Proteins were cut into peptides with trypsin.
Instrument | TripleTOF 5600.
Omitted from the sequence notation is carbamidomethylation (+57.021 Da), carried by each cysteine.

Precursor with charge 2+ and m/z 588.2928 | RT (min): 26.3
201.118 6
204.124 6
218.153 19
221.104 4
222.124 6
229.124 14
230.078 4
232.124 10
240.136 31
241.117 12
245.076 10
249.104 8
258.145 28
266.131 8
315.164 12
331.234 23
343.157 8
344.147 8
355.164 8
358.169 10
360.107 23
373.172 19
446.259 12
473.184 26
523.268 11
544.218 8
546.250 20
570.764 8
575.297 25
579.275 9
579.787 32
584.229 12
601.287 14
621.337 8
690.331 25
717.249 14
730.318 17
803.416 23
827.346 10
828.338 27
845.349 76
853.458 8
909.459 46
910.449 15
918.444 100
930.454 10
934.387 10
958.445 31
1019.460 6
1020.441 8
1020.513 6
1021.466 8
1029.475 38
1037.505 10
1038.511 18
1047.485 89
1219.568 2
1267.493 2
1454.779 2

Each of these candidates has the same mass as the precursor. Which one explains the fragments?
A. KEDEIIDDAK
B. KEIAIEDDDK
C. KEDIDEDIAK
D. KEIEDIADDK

C
Per candidate, the matched b and y ions number 8 for A, 4 for B, 15 for C and 4 for D.

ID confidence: secure
Fragment assignments: 218.153 is y2; 240.136 is b2-H2O; 241.117 is b2-NH3; 245.076 is internal-ED; 258.145 is b2; 331.234 is y3; 344.147 is internal-DID; 355.164 is b3-H2O; 373.172 is b3; 446.259 is y4; 575.297 is y5; 579.787 is precursor-NH3^2; 601.287 is b5; 690.331 is y6; 730.318 is b6; 803.416 is y7; 827.346 is b7-H2O; 828.338 is b7-NH3; 845.349 is b7; 918.444 is y8; 958.445 is b8; 1029.475 is b9; 1047.485 is y9